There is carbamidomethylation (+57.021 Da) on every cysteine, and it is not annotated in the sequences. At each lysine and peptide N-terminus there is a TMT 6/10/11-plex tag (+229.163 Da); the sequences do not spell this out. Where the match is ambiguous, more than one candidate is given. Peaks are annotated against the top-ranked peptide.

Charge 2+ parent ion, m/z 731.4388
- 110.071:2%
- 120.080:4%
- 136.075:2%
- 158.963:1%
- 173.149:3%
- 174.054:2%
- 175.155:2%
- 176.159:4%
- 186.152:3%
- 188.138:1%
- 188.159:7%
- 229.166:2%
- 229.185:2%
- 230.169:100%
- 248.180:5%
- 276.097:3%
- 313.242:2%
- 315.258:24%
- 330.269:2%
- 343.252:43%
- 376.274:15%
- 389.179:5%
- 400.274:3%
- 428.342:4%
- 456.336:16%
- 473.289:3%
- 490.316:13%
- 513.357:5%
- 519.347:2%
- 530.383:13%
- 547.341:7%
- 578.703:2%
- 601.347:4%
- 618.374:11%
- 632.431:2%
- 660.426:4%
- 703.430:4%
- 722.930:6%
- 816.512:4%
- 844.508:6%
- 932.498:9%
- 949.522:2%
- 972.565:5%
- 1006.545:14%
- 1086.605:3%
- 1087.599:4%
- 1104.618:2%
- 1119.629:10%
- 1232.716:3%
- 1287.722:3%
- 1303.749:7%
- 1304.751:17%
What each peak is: 376.274 (y1 +K), 490.316 (y2 +N), 618.374 (y3 +Q), 949.522 (y5 +W[Dioxidation]I), 1006.545 (y6 +G), 1119.629 (y7 +L), 343.252 (b1 +L), 456.336 (b2 +L), 513.357 (b3 +G), 844.508 (b5 +W[Dioxidation]I), 972.565 (b6 +Q), 1086.605 (b7 +N), 473.289 (y2-NH3), 601.347 (y3-NH3), 932.498 (y5-NH3), 315.258 (a1), 428.342 (a2), 816.512 (a5), 722.930 (prec-NH3²⁺), 276.097 (GW[Dioxidation] internal), 389.179 (LGW[Dioxidation] internal), 230.169 (intact tag)
Sequence: LLGW[Dioxidation]IQNK 90%
Modifications: dioxidation on W4 | Theoretical neutral mass: 1460.8757 Da | Matched intensity: 72% | Bonds covered: 6 of 7 | Residues the ladder does not order: W4-I5

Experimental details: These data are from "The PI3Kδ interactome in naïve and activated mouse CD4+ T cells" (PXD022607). Sample: Mus musculus. The sample: material: CD4+ T cell blasts; extract: streptavidin affinity purification; mixed: p110δ-AviTag vs control pull-down, unstimulated vs TCR-stimulated. Proteins were cut into peptides with trypsin. Fragment spectra were generated by HCD and measured on Q Exactive Plus.